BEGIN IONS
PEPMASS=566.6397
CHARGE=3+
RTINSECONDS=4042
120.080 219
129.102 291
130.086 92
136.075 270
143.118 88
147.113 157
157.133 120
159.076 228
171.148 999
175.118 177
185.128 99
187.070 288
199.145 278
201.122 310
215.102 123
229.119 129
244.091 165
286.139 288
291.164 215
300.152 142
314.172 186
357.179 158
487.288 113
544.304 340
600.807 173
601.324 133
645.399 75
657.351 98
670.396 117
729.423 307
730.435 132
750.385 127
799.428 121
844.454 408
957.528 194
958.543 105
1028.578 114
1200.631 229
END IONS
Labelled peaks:
ion	m/z
y1-H2O	129.10
y1-NH3	130.09
y1	147.11
internal AL-CO	157.13
internal DA-CO	159.08
a2	171.15
internal AL	185.13
internal DA	187.07
b2	199.15
internal ID-CO	201.12
internal VD	215.10
internal ID	229.12
internal GN(+0.98)A	244.09
internal VDA	286.14
y3	291.16
internal DAL	300.15
b3	314.17
y5	487.29
y6	544.30
y13++	600.81
y14++	657.35
y8	729.42
y16++	750.39
y9	844.45
y10	957.53
y11	1028.58
y13	1200.63
Peptide call: VVDALGN(+0.98)AIDGKGPVGSK
Est. probability: 0.95
Mods: deamidation on N7 | Calculated mass: 1696.8996 Da | Share of listed intensity explained: 80% | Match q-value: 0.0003 | Measured neutral mass: 1696.897 Da | Order not shown by the fragments: G6-N7, G11-K12, P14-V15, G16-S17

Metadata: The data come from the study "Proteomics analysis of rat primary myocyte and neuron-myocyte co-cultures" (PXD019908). Sampled organism(s): Rattus norvegicus. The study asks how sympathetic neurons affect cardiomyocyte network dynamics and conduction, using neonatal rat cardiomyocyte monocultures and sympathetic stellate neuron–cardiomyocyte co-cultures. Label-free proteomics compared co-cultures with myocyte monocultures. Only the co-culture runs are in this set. Proteolysis was carried out with trypsin. What were the spectra measured on? Q Exactive.